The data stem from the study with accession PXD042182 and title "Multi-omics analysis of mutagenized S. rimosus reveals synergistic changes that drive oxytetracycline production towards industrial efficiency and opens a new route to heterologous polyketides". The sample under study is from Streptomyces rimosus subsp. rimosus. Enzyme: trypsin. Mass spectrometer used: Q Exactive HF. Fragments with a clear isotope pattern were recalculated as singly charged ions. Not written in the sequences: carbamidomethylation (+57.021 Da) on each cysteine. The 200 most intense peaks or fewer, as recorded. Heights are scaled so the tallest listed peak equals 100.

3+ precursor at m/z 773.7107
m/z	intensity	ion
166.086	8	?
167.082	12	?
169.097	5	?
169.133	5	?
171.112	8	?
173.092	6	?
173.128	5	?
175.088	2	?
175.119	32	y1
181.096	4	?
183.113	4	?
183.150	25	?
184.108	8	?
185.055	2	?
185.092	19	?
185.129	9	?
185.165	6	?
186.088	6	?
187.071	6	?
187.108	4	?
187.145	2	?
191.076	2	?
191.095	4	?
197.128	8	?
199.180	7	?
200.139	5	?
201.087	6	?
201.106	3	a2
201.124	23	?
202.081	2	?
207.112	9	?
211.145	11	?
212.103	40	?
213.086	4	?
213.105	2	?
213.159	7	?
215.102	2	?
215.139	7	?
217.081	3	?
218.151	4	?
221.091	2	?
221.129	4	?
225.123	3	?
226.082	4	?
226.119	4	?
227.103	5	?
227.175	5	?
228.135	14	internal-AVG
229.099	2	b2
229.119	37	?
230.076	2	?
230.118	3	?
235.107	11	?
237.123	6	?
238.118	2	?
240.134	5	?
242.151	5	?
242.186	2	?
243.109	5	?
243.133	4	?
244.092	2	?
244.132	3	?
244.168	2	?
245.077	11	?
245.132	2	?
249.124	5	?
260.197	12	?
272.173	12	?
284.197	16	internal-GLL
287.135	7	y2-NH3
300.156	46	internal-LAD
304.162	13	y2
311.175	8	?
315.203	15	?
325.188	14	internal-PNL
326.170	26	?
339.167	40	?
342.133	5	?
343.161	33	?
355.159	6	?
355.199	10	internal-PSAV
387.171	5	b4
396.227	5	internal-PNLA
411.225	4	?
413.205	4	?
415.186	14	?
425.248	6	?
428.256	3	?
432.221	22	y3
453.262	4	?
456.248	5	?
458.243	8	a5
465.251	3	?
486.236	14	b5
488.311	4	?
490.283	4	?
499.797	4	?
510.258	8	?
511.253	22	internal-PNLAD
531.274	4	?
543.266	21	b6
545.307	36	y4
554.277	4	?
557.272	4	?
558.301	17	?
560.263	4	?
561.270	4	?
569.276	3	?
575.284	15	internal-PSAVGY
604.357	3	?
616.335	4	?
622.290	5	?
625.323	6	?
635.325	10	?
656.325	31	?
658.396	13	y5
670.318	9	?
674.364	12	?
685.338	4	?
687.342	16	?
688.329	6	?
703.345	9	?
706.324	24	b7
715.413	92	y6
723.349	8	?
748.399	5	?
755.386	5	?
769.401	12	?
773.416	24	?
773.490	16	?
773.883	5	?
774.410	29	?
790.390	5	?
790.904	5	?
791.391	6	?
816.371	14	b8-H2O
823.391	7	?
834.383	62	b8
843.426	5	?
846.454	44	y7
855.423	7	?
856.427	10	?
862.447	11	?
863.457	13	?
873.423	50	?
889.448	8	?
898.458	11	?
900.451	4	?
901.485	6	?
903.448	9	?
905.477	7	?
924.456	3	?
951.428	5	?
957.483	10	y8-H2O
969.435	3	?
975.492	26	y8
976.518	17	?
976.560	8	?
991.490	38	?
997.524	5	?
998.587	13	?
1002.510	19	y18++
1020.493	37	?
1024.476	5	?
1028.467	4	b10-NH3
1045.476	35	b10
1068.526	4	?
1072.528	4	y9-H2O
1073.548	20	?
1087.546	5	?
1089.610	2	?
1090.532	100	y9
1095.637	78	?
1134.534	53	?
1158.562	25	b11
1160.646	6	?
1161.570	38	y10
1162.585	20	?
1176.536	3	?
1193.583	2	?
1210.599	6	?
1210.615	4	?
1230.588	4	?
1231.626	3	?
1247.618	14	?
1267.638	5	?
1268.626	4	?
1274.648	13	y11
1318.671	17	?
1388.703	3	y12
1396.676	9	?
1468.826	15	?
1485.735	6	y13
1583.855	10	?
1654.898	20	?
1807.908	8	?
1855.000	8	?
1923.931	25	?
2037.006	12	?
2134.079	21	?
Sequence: MPSAVGYQPNLADEMGLLQER
Confidence: 0.99
Modifications: none
Precursor error: +2.9 ppm
Backbone bonds with an ion: 19 of 20
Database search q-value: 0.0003
Protein: ATP synthase subunit beta (atpD, A0ABY3YZ45)
Protein's organism: Streptomyces rimosus
Neutral mass: 2318.110 Da
Residues the ladder does not order: M1-P2